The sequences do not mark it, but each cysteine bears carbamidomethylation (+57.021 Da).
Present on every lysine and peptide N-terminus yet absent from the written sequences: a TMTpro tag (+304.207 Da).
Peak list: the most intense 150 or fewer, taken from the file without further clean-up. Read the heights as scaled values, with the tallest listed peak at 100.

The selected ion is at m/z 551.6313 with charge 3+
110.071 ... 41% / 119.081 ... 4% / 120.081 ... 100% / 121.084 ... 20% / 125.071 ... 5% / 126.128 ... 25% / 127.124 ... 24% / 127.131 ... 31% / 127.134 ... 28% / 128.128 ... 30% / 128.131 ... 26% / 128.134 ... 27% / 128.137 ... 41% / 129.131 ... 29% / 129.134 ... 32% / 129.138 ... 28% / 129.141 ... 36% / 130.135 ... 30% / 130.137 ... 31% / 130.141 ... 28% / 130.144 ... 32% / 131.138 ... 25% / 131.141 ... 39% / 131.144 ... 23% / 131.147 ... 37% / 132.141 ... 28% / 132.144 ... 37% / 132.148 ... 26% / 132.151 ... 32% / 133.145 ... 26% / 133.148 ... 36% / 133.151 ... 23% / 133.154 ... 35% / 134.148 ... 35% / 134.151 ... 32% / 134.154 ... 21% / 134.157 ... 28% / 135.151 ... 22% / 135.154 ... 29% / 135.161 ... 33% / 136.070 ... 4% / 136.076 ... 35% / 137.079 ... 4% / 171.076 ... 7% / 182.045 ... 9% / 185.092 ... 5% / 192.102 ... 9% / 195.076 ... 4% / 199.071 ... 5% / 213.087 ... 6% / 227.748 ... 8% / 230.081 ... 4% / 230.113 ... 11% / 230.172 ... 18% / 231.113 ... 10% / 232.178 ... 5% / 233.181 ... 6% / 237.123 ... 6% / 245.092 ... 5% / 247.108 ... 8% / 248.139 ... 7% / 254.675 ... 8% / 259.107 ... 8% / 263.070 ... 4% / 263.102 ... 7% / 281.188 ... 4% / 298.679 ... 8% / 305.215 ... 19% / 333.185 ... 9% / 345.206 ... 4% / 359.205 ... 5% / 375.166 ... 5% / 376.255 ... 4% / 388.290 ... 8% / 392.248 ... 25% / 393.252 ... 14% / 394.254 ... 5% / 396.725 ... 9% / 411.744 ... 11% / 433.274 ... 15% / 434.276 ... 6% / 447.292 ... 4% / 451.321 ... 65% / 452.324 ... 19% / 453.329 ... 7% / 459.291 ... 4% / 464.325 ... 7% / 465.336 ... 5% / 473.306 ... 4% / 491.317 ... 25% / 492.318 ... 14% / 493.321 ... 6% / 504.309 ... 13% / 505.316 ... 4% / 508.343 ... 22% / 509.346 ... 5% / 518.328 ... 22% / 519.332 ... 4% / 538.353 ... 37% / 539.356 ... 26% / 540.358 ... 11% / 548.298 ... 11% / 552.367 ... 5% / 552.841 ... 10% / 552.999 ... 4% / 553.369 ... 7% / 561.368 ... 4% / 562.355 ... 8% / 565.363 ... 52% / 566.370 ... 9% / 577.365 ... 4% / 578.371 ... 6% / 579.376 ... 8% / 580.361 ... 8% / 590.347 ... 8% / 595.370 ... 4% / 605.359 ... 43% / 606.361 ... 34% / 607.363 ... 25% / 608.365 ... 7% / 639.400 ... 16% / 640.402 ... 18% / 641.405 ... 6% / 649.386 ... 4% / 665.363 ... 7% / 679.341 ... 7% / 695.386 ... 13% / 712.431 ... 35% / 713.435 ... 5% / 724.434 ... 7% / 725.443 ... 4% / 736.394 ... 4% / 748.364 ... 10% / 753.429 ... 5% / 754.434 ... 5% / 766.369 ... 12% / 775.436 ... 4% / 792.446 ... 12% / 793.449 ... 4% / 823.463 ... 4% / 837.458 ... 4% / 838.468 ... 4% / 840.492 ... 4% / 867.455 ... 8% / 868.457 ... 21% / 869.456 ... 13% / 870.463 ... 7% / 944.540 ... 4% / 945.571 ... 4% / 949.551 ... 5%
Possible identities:
- SVNFDM[+15.9949]TSK [0.99]
PTMs: oxidation on M6
Chemical formula: C59[13C]14H119N13[15N]4O23S
Matched intensity: 66%
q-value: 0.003
Protein match: Programmed cell death 6-interacting protein (PDCD6IP, Q8WUM4)
Residues: 575-583
Neutral mass: 1651.872 Da
Stretches of unproven order: F4-D5
Peak annotations: [(120.081, "imm. F"), (121.084, "imm. F iso1"), (126.128, "reporter"), (127.124, "reporter"), (127.131, "reporter"), (127.134, "reporter"), (128.128, "reporter"), (128.131, "reporter"), (128.134, "reporter"), (128.137, "reporter"), (129.131, "reporter"), (129.134, "reporter"), (129.138, "reporter"), (129.141, "reporter"), (130.135, "reporter"), (130.137, "reporter"), (130.141, "reporter"), (130.144, "reporter"), (131.138, "reporter"), (131.141, "reporter"), (131.144, "reporter"), (131.147, "reporter"), (132.141, "reporter"), (132.144, "reporter"), (132.148, "reporter"), (132.151, "reporter"), (133.145, "reporter"), (133.148, "reporter"), (133.151, "reporter"), (133.154, "reporter"), (134.148, "reporter"), (134.151, "reporter"), (134.154, "reporter"), (134.157, "reporter"), (135.151, "reporter"), (135.154, "reporter"), (135.161, "reporter"), (305.215, "intact tag"), (392.248, "b1"), (393.252, "b1 iso1"), (394.254, "b1 iso2"), (451.321, "y1"), (452.324, "y1 iso1"), (453.329, "y1 iso2"), (473.306, "b2-H2O"), (491.317, "b2"), (492.318, "b2 iso1"), (493.321, "b2 iso2"), (538.353, "y2"), (539.356, "y2 iso1"), (540.358, "y2 iso2"), (577.365, "a3"), (605.359, "b3"), (606.361, "b3 iso1"), (607.363, "b3 iso2"), (608.365, "b3 iso3"), (639.400, "y3"), (867.455, "b5")]

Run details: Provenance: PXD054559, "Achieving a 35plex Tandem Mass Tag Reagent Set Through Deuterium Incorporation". The sample comes from Homo sapiens. Conditions of this sample: material: cells. Proteins were digested with trypsin. The fragments were produced by HCD.